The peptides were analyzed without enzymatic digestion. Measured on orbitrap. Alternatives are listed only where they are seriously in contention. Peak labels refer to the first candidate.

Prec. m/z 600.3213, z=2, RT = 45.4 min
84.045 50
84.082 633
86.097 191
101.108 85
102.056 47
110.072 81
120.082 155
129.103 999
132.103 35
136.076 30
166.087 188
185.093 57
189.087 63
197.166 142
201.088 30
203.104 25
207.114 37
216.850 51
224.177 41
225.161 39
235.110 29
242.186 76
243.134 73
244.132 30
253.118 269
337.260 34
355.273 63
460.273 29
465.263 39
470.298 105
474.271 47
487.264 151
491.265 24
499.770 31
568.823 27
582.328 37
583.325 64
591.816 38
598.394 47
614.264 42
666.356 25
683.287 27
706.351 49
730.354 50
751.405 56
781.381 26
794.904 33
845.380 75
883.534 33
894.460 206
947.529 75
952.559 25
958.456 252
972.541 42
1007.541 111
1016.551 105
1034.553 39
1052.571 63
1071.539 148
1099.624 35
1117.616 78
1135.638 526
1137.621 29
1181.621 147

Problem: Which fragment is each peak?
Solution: 166.087 (y1 +F); 253.118 (y2 +S); 730.354 (y6); 845.380 (y7 +D); 958.456 (y8 +L); 1071.539 (y9 +L); 242.186 (b2 +KL); 355.273 (b3 +L); 470.298 (b4 +D); 598.394 (b5 +K); 947.529 (b8 +M[+15.9949]TT); 474.271 (b8^2); 1034.553 (b9 +S); 235.110 (y2-18); 894.460 (y8-64); 1007.541 (y9-64); 224.177 (b2-18); 225.161 (b2-17); 337.260 (b3-18); 465.263 (b8-18^2); 1016.551 (b9-18); 101.108 (a1); 591.816 (precursor-17^2); 84.082 (immonium K-17); 86.097 (immonium L/I); 120.082 (immonium F)

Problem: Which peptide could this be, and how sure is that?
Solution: {"KLLDKM[+15.9949]TTSF": 0.99}

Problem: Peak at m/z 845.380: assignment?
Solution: m/z 845.380 is assigned as y7, that is, the last 7 residues (DKMTTSF), charge 1+.